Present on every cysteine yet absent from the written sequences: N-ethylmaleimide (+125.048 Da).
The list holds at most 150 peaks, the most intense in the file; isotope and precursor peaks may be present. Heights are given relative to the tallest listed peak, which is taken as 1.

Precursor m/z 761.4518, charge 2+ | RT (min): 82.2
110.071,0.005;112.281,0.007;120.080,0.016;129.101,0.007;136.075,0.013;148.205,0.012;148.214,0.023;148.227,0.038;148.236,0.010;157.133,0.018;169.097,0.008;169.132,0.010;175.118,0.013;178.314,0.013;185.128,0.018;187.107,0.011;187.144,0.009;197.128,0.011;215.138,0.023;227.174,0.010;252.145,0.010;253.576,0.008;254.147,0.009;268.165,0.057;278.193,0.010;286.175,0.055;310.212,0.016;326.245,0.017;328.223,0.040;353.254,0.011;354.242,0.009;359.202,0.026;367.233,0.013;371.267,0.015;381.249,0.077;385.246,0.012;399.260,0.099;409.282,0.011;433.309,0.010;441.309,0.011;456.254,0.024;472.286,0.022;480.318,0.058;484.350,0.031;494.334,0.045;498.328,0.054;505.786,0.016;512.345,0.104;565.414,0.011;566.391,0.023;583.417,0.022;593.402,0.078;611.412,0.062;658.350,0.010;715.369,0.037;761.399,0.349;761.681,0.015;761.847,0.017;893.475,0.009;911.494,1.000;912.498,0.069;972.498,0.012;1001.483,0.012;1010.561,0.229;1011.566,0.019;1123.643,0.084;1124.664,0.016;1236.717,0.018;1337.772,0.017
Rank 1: ALTLLVPVGGELPSR (secure)
Chemical formula: C69H120N18O20; Monoisotopic mass: 1520.8926 Da; Matched intensity: 75%; Cleavages seen: 10 of 14
Interpreted peaks: 175.118 = y1+, 359.202 = y3+, 472.286 = y4+, 658.350 = y6+, 715.369 = y7+, 911.494 = y9+, 456.254 = y9++, 1010.561 = y10+, 505.786 = y10++, 1123.643 = y11+, 1236.717 = y12+, 1337.772 = y13+, 185.128 = b2+, 286.175 = b3+, 399.260 = b4+, 512.345 = b5+, 611.412 = b6+, 893.475 = y9-H2O+, 268.165 = b3-H2O+, 381.249 = b4-H2O+, 494.334 = b5-H2O+, 593.402 = b6-H2O+, 157.133 = a2+, 371.267 = a4+, 484.350 = a5+, 583.417 = a6+, 169.132 = internal VP-CO, 187.144 = internal LT-CO, 197.128 = internal VP, 215.138 = internal LT, 227.174 = internal LL, 254.147 = internal PVG, 310.212 = internal LVP, 326.245 = internal LLV, 328.223 = internal LTL, 409.282 = internal LVPV, 441.309 = internal LTLL, 912.498 = y9+ isotope, 1011.566 = y10+ isotope

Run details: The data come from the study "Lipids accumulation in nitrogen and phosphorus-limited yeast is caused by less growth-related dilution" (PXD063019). The study's record names Yarrowia lipolytica and Rhodotorula toruloides. Sample conditions: strain: IFO0880; material: cells; method: label-free data-dependent acquisition, Orbitrap Fusion Lumos. Digested with trypsin. Precursor fragmentation: HCD.